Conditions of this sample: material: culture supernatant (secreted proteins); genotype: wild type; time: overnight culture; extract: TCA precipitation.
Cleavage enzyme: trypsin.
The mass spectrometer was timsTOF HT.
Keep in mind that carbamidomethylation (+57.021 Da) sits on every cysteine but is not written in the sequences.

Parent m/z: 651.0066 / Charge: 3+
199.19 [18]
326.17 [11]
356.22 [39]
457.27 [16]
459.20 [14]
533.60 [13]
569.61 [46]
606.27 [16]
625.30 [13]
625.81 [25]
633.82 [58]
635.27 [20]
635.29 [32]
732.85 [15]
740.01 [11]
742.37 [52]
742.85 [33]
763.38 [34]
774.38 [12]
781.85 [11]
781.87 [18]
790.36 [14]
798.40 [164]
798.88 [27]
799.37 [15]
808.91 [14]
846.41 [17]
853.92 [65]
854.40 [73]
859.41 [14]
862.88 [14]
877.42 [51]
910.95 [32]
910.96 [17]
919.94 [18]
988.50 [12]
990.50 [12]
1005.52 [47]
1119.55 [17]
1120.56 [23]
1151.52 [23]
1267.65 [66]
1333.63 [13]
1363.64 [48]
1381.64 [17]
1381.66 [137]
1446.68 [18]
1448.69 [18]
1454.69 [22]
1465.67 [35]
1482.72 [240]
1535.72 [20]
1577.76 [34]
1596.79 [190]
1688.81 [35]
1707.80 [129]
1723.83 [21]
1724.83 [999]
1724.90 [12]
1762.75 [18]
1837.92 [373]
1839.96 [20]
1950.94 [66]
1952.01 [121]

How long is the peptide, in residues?
It contains 16 residues.

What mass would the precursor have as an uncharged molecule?
1949.998 Da, found by subtracting 1.00728 from the m/z and multiplying the difference by 3.

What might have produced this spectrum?
IIEITDFNKNKNENMK
P(correct): 99%

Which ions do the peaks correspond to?
- 1724.83: y14
- 1837.92: y15
- 1482.72: y12
- 798.40: y13++
- 1381.66: y11
- 1707.80: y14-NH3
- 854.40: y14-NH3++
- 853.92: y14-H2O++
- 633.82: y10++
- 877.42: y7
- 1363.64: y11-H2O
- 1005.52: y8
- 356.22: b3
- 1465.67: y12-NH3
- 763.38: y6
- 635.29: y5
- 910.95: y15-NH3++
- 1120.56: y9 M+1
- 1119.55: y9
- 457.27: int. IEIT
- 732.85: y12-H2O++
- 859.41: y7-H2O
- 625.30: y10-NH3++
- 988.50: y8-NH3

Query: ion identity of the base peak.
At m/z 1724.83: y14, corresponding to the last 14 residues (EITDFNKNKNENMK), charge 1+.